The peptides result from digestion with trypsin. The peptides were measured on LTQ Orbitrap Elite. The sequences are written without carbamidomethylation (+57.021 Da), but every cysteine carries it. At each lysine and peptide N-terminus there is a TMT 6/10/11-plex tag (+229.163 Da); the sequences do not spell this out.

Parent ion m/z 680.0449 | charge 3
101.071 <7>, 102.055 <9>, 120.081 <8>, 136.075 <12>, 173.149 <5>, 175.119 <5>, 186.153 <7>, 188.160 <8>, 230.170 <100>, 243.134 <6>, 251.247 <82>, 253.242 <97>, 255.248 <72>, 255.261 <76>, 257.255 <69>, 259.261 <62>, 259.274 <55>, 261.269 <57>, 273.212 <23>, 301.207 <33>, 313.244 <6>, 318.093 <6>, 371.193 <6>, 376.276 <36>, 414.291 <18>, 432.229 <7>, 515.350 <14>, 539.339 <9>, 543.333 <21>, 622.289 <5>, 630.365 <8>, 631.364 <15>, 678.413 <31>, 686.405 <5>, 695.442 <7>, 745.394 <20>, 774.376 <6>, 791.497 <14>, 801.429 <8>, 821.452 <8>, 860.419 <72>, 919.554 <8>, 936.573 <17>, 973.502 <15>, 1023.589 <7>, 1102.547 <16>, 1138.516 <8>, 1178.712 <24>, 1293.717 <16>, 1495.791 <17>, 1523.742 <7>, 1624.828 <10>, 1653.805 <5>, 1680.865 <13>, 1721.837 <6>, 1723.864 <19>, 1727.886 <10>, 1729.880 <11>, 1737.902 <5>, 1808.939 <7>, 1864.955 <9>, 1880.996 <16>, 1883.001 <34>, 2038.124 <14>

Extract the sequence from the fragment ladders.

The precursor has m/z 680.0449 and charge 3+, which gives a neutral mass of 2037.113 Da.

y ladder (C-terminus first), start = water + proton (19.018):
y1 376.276: +357.258 = K(+229.16)
y3 695.442: +319.166 = perhaps R + Y (order unknown)
y5 936.573: +241.131 = perhaps L/I + Q (order unknown)
y7 1178.712: +242.139 = perhaps E + L/I (order unknown)
y? 1495.791: +317.079 = an unread stretch
y? 1624.828: +129.037 = E
y? 1737.902: +113.074 = L/I
From the final y ion to the whole peptide (MH+): 300.22 = A with the terminal +229.16

From the N-terminus, the b series, with one proton (1.007) as its origin:
b1 301.207: +300.200 = A with the terminal +229.16
b2 414.291: +113.084 = L/I
b3 543.333: +129.042 = E
b4 630.365: +87.032 = S
b5 745.394: +115.029 = D
b6 860.419: +115.025 = D
b7 973.502: +113.083 = L/I
b8 1102.547: +129.045 = E

Putting the steps together: ALESDDLE[241.131 Da][319.166 Da]K. This is not a full sequence. Each L may be isoleucine.

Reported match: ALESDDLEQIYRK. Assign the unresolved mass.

- QI: calculated 241.143, observed 241.131
- YR: calculated 319.164, observed 319.166
Its calculated mass is 2037.115 Da, and the precursor gives 2037.113.

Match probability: 99%
Fragment annotation:
230.170  cleaved tag
860.419  b6
376.276  y1
301.207  b1
678.413  y3-NH3
1178.712  y7
273.212  a1
543.333  b3
745.394  b5
414.291  b2
1495.791  y10
936.573  y5
1102.547  b8
973.502  b7
515.350  y2-NH3
2038.124  parent
791.497  y4-NH3
136.075  immonium Y
1624.828  y11
102.055  immonium E
919.554  y5-NH3
630.365  b4
101.071  immonium Q
695.442  y3
318.093  int. SDD
371.193  int. LEQ
1737.902  y12